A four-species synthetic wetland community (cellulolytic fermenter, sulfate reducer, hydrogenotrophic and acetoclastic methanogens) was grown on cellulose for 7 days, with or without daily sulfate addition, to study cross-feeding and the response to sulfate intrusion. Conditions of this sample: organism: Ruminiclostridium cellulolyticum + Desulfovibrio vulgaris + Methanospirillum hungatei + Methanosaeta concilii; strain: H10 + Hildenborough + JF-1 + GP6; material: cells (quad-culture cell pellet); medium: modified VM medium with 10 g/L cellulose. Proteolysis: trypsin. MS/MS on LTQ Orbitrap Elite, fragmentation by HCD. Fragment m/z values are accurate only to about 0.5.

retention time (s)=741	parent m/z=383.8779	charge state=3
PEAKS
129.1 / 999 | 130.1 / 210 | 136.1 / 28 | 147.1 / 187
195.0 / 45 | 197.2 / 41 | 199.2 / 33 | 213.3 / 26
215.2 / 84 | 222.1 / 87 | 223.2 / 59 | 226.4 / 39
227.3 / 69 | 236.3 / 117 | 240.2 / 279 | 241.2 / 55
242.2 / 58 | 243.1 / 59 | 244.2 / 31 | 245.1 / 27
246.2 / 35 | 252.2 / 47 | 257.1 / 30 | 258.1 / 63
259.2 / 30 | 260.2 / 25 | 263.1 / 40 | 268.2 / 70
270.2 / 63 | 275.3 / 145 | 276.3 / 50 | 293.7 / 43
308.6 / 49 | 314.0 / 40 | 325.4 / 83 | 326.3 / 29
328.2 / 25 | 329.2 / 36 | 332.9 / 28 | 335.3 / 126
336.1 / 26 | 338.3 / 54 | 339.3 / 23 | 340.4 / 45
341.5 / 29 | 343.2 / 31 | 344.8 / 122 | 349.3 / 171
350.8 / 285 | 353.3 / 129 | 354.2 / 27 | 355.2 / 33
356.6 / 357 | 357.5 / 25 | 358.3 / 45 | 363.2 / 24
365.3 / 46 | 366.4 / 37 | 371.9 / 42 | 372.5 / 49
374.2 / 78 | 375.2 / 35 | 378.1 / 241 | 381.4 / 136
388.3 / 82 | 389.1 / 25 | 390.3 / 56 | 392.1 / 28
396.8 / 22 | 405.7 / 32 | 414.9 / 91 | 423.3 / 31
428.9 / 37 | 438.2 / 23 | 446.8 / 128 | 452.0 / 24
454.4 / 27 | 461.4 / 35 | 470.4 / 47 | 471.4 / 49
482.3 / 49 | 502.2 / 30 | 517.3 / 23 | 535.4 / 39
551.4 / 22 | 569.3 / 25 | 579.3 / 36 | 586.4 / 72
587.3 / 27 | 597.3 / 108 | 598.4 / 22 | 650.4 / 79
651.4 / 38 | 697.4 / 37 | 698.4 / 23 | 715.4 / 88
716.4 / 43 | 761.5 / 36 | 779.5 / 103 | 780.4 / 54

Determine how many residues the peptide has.
9 residues long.

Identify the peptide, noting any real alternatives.
EKIEDM[Oxidation]IKK (99%)

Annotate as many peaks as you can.
129.1  y1-H2O+
240.2  b2-H2O+
378.1  p-H2O+++
147.1  y1+
275.3  y2+
381.4  y6-H2O++ or b6++
353.3  b3-H2O+
446.8  y7++
597.3  b5-H2O+
779.5  y6+
388.3  y3+
650.4  y5+
780.4  y6+ isotope
535.4  y4+
651.4  y5+ isotope

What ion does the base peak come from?
Ion y1-H2O+ is the peak at m/z 129.1: the last residue (K), charge 1+ after loss of water.

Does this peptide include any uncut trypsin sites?
The peptide has 2, after K2 and K8.